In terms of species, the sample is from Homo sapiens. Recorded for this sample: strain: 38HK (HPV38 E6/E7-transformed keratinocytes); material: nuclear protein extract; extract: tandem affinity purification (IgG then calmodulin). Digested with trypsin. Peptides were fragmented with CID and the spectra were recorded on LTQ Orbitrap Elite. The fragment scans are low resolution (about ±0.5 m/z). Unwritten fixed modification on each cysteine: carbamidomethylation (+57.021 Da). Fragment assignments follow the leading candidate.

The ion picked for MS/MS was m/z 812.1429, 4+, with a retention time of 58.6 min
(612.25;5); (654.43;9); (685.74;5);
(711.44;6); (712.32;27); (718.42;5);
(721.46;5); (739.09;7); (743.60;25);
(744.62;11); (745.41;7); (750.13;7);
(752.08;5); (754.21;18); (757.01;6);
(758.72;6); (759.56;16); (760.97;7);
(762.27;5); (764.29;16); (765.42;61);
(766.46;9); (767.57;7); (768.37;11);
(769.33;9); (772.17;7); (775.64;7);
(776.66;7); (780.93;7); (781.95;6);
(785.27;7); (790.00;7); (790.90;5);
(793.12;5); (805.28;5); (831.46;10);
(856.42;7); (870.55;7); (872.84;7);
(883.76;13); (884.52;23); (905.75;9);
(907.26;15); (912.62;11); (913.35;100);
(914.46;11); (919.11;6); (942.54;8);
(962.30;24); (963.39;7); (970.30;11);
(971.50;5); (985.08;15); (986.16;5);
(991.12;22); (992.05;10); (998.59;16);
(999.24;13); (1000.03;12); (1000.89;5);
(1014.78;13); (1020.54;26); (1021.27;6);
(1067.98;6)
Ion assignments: 913.35 [y21++], 884.52 [y20++], 754.21 [y17++], 998.59 [y24++], 768.37 [b16++], 970.30 [y23++], 831.46 [y9], 654.43 [b12++]
What it could be:
* STSSFSCLSRHGGGGGGFGGGGFGSRSLVGLGGTK, probable
Molecular formula: C136H213N45O46S; Calculated monoisotopic mass: 3244.5432 Da; Intensity explained: 25%; Bond coverage: 7 of 34; Protein match: Keratin, type II cytoskeletal 2 epidermal (KRT2, P35908); Location: 36-70; Organism: Homo sapiens; Order not shown by the fragments: S1-H11, G17-F18, G19-R26, S27-K35